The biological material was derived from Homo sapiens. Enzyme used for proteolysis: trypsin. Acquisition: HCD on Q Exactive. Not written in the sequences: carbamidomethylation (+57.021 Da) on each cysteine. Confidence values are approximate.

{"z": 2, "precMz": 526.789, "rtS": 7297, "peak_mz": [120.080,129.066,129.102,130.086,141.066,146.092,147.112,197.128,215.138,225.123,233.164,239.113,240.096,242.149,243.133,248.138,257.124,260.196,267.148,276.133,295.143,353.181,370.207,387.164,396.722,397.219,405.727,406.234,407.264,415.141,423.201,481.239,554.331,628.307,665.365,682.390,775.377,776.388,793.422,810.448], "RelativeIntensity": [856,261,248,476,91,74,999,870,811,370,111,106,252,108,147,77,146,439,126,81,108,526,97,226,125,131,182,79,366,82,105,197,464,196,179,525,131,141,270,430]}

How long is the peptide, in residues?
8 residues in total.

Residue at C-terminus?
Lysine, K.

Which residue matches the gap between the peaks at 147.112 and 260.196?
gap=113.084; residue=leucine or isoleucine (L/I); residue mass=113.084

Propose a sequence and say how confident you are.
1) ELQQFFIK 99%

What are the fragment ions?
147.112: y1, 260.196: y2, 407.264: y3, 554.331: y4, 682.390: y5, 810.448: y6, 405.727: y6²⁺, 243.133: b2, 129.102: y1-H2O, 130.086: y1-NH3, 665.365: y5-NH3, 793.422: y6-NH3, 397.219: y6-NH3²⁺, 225.123: b2-H2O, 353.181: b3-H2O, 481.239: b4-H2O, 628.307: b5-H2O, 775.377: b6-H2O, 215.138: a2, 242.149: internal LQ, 248.138: internal QF-CO, 257.124: internal QQ, 267.148: internal FF-CO, 276.133: internal QF, 295.143: internal FF, 370.207: internal LQQ, 423.201: internal QFF, 120.080: immonium F